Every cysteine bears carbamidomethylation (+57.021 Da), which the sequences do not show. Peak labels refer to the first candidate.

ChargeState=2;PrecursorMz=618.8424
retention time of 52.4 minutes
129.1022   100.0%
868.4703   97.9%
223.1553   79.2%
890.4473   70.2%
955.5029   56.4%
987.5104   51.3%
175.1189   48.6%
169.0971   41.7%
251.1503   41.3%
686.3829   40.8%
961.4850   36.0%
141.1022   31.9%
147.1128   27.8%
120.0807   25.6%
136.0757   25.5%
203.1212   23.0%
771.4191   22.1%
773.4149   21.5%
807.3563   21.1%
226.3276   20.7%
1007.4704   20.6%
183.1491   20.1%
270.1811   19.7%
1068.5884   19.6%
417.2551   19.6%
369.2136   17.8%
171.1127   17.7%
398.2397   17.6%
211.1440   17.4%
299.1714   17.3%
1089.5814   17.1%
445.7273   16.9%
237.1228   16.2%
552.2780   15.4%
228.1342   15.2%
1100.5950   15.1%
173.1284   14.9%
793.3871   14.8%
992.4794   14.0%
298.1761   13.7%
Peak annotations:
141.1022 → a(2)
169.0971 → b(2)
175.1189 → y(1)
298.1761 → internal-PIS
369.2136 → b(4)
771.4191 → y(7)
868.4703 → y(8)
955.5029 → y(9)
1068.5884 → y(10)
Best match: APISPGPLTPMR, probability 90%
Chemical formula: C55H93N15O15S
Calculated mass: 1235.6696 Da
Explained intensity: 29%
Cleavages seen: 5 of 11
Source protein: Microtubule-associated protein 2 (Map2, P15146)
Location: 282-293
Species: Rattus norvegicus

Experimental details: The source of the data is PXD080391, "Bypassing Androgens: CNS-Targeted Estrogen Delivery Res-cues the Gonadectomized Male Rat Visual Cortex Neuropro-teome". The sample was taken from Rattus norvegicus. Recorded for this sample: strain: Brown Norway; material: visual cortex. Enzyme: trypsin. Instrument = Orbitrap Exploris 480.